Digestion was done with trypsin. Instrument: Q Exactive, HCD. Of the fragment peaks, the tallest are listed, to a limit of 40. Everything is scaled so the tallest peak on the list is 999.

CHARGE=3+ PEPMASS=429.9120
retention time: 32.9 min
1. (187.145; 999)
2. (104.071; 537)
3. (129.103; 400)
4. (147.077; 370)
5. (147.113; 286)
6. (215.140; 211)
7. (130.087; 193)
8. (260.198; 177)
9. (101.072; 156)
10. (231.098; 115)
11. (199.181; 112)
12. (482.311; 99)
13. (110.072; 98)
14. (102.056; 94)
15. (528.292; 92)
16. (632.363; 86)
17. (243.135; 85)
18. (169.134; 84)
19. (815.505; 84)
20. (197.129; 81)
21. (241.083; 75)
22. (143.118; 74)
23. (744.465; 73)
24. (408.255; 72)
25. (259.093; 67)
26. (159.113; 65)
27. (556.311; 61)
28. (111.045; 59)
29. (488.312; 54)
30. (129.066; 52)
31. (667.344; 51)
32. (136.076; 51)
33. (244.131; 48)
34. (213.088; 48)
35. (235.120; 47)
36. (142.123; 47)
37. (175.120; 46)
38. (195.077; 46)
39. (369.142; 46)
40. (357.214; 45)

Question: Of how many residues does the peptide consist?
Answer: 12 residues.

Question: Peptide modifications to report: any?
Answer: No, there is none to report.

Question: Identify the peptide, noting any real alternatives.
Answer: TLEEAGAKVEIK
How sure: 99%

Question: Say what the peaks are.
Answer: 101.072: int(AG-CO) | 102.056: imm E | 129.066: int(AG) | 129.103: y1-H2O | 130.087: y1-NH3 | 147.113: y1 | 187.145: a2 | 197.129: b2-H2O | 215.140: b2 | 231.098: int(EE-CO) | 241.083: int(EE-H2O) | 243.135: int(LE) | 259.093: int(EE) | 260.198: y2 | 357.214: int(KVE) | 408.255: y8(2+) | 488.312: y4 | 528.292: y10-H2O(2+) | 744.465: y7 | 815.505: y8

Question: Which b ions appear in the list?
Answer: b2.